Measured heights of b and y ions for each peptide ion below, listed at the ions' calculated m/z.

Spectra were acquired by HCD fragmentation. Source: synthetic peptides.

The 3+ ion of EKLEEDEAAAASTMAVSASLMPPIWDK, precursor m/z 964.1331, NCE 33
m=147.113 h=9 (y1)
m=258.145 h=5 (b2)
m=262.140 h=6 (y2)
m=371.229 h=3 (b3)
m=448.219 h=22 (y3)
m=500.270 h=3 (y8^2)
m=500.271 h=3 (b4)
m=508.233 h=3 (b9^2)
m=543.751 h=9 (b10^2)
m=579.270 h=6 (b11^2)
m=629.314 h=3 (b5)
m=658.356 h=10 (y5)
m=738.830 h=3 (b14^2)
m=744.341 h=3 (b6)
m=755.409 h=100 (y6)
m=774.348 h=4 (b15^2)
m=886.449 h=20 (y7)
m=944.421 h=6 (b8)
m=1068.495 h=3 (b21^2)
m=1157.532 h=10 (b11)
m=1244.634 h=7 (y11)
m=1345.612 h=2 (b13)

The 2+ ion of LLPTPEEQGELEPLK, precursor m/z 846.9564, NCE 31
m=147.113 h=16 (y1)
m=227.175 h=10 (b2)
m=324.228 h=4 (b3)
m=357.250 h=24 (y3)
m=486.292 h=6 (y4)
m=634.822 h=100 (y11^2)
m=685.346 h=11 (y12^2)
m=733.872 h=25 (y13^2)
m=785.440 h=11 (y7)
m=790.414 h=8 (y14^2)
m=913.499 h=4 (y8)
m=1042.542 h=11 (y9)
m=1171.584 h=7 (y10)
m=1268.637 h=49 (y11)
m=1369.685 h=8 (y12)
m=1466.737 h=15 (y13)

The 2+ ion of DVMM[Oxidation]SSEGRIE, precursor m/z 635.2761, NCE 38
m=148.060 h=24 (y1)
m=215.103 h=50 (b2)
m=261.145 h=7 (y2)
m=346.143 h=14 (b3)
m=417.246 h=3 (y3)
m=462.708 h=1 (y8^2)
m=474.267 h=42 (y4)
m=603.310 h=20 (y5)
m=690.342 h=41 (y6)
m=777.374 h=100 (y7)
m=924.409 h=16 (y8)
m=1055.450 h=5 (y9)

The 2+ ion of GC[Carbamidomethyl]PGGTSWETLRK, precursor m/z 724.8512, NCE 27
m=147.113 h=2 (y1)
m=218.059 h=11 (b2)
m=303.214 h=1 (y2)
m=372.134 h=1 (b4)
m=429.155 h=1 (b5)
m=517.346 h=2 (y4)
m=530.203 h=1 (b6)
m=567.799 h=1 (y10^2)
m=616.325 h=100 (y11^2)
m=646.388 h=2 (y5)
m=651.798 h=1 (b12^2)
m=696.340 h=3 (y12^2)
m=832.468 h=2 (y6)
m=919.500 h=3 (y7)
m=1020.547 h=2 (y8)
m=1077.569 h=3 (y9)
m=1134.590 h=4 (y10)
m=1231.643 h=22 (y11)
m=1302.590 h=1 (b12)

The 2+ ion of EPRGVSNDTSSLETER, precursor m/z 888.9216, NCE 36
m=175.119 h=18 (y1)
m=304.162 h=1 (y2)
m=383.204 h=2 (b3)
m=405.209 h=6 (y3)
m=824.400 h=100 (y15^2)
m=855.396 h=6 (b8)
m=922.448 h=21 (y8)
m=1238.550 h=6 (y11)
m=1243.591 h=2 (b12)
m=1394.639 h=3 (y13)

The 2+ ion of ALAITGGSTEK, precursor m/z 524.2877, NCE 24
m=147.113 h=1 (y1)
m=185.128 h=72 (b2)
m=256.166 h=69 (b3)
m=276.155 h=1 (y2)
m=340.167 h=2 (y7^2)
m=369.250 h=16 (b4)
m=377.203 h=1 (y3)
m=396.709 h=5 (y8^2)
m=432.227 h=7 (y9^2)
m=464.235 h=1 (y4)
m=470.297 h=9 (b5)
m=488.769 h=4 (y10^2)
m=521.257 h=6 (y5)
m=527.319 h=1 (b6)
m=578.278 h=40 (y6)
m=584.340 h=1 (b7)
m=671.372 h=1 (b8)
m=679.326 h=100 (y7)
m=772.420 h=1 (b9)
m=792.410 h=38 (y8)
m=863.447 h=78 (y9)
m=901.463 h=1 (b10)
m=976.531 h=1 (y10)

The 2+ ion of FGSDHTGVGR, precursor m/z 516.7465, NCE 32
m=175.119 h=19 (y1)
m=205.097 h=24 (b2)
m=232.140 h=20 (y2)
m=292.129 h=5 (b3)
m=313.672 h=42 (y6^2)
m=331.209 h=5 (y3)
m=371.186 h=14 (y7^2)
m=388.230 h=54 (y4)
m=407.156 h=10 (b4)
m=414.702 h=46 (y8^2)
m=443.212 h=100 (y9^2)
m=489.278 h=78 (y5)
m=544.215 h=16 (b5)
m=626.337 h=39 (y6)
m=645.263 h=10 (b6)
m=702.284 h=5 (b7)
m=741.364 h=14 (y7)
m=801.353 h=6 (b8)
m=828.396 h=26 (y8)
m=885.417 h=14 (y9)

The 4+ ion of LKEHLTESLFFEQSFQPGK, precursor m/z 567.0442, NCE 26
m=147.113 h=10 (y1)
m=204.134 h=6 (y2)
m=301.187 h=87 (y3)
m=396.206 h=4 (y7^2)
m=429.246 h=9 (y4)
m=460.727 h=3 (y8^2)
m=469.751 h=6 (b8^2)
m=508.288 h=3 (b4)
m=526.293 h=39 (b9^2)
m=576.314 h=27 (y5)
m=599.827 h=100 (b10^2)
m=663.346 h=67 (y6)
m=664.338 h=28 (y11^2)
m=673.361 h=55 (b11^2)
m=737.882 h=48 (b12^2)
m=791.405 h=33 (y7)
m=801.912 h=9 (b13^2)
m=845.428 h=6 (b14^2)
m=920.447 h=10 (y8)
m=1051.578 h=9 (b9)
m=1198.647 h=8 (b10)

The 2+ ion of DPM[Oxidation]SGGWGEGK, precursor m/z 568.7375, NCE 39
m=147.113 h=32 (y1)
m=204.134 h=100 (y2)
m=213.087 h=12 (b2)
m=288.642 h=1 (y5^2)
m=333.177 h=20 (y3)
m=360.122 h=16 (b3)
m=390.198 h=82 (y4)
m=447.154 h=3 (b4)
m=462.698 h=2 (y9^2)
m=511.224 h=27 (y10^2)
m=561.197 h=3 (b6)
m=576.278 h=25 (y5)
m=633.299 h=23 (y6)
m=690.321 h=45 (y7)
m=777.353 h=79 (y8)
m=804.298 h=2 (b8)
m=924.388 h=15 (y9)
m=1021.441 h=1 (y10)

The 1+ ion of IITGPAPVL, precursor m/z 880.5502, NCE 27
m=227.175 h=3 (b2)
m=231.170 h=1 (y2)
m=328.223 h=78 (y3)
m=385.245 h=4 (b4)
m=399.260 h=4 (y4)
m=482.297 h=3 (b5)
m=496.313 h=33 (y5)
m=553.334 h=100 (y6)
m=650.387 h=4 (b7)
m=654.382 h=71 (y7)
m=749.456 h=32 (b8)
m=767.466 h=5 (y8)

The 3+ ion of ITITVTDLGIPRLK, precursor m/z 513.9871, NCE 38
m=147.113 h=33 (y1)
m=215.139 h=82 (b2)
m=506.811 h=8 (y9^2)
m=513.351 h=100 (y4)
m=556.345 h=9 (y10^2)
m=626.435 h=11 (y5)
m=683.456 h=75 (y6)
m=796.540 h=35 (y7)
m=911.567 h=27 (y8)
m=1012.615 h=55 (y9)
m=1111.683 h=11 (y10)
m=1212.731 h=22 (y11)